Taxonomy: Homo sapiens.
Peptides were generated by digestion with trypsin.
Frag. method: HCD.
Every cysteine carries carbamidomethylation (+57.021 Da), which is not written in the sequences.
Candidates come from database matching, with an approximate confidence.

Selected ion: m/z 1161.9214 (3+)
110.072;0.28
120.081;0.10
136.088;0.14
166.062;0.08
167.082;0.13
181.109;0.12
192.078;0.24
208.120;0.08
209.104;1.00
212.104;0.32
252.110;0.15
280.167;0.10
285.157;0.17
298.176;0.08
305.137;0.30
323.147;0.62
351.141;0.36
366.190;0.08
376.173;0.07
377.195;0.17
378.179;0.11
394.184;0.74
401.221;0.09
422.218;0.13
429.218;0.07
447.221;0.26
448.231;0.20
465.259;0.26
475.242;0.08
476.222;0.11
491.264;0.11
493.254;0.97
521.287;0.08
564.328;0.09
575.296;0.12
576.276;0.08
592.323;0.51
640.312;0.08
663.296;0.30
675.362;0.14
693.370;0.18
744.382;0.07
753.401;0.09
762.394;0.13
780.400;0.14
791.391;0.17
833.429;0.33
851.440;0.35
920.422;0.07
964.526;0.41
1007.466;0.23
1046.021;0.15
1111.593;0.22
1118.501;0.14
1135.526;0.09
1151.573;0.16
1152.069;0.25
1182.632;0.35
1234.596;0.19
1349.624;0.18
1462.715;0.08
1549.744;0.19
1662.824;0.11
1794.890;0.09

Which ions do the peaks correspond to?
447.221 → y4
663.296 → y6 +SE
791.391 → y7 +K
1007.466 → y9 +SE
1135.526 → y10 +Q
1234.596 → y11 +V
1349.624 → y12 +D
1462.715 → y13 +L
1549.744 → y14 +S
1662.824 → y15 +L
1046.021 → y19²⁺
1151.573 → y21²⁺ +PN
209.104 → b2 +AH
323.147 → b3 +N
394.184 → b4 +A
493.254 → b5 +V
592.323 → b6 +V
693.370 → b7 +T
780.400 → b8 +S
851.440 → b9 +A
964.526 → b10 +I
1111.593 → b11 +F
1182.632 → b12 +A
1118.501 → y10-NH3
305.137 → b3-H2O
376.173 → b4-H2O
475.242 → b5-H2O
476.222 → b5-NH3
575.296 → b6-NH3
675.362 → b7-H2O
762.394 → b8-H2O
833.429 → b9-H2O
181.109 → a2
366.190 → a4
465.259 → a5
564.328 → a6
212.104 → int PN
252.110 → int HN
280.167 → int PSL-H2O
285.157 → int NAV
298.176 → int PSL
422.218 → int HNAV
429.218 → int PSLM
640.312 → int PNPSLM
110.072 → Imm-H
120.081 → Imm-F
1152.069 → y21²⁺+i

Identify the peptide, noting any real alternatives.
AHNAVVTSAIFAPNPSLMLSLDVQSEKSEGNEK
Estimated confidence: confident, 99%
Competing matches: none close

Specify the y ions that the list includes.
y4, y6, y7, y9, y10, y11, y12, y13, y14, y15, y19 and y21.

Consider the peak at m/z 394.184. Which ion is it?
The peak at m/z 394.184 is the ion b4, which here means the first 4 residues (AHNA), charge 1+.

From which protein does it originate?
WD repeat-containing protein 44 (WDR44, Q5JSH3), residues 838 to 870.

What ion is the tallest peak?
For m/z 209.104, the assignment is b2: the first 2 residues (AH), charge 1+.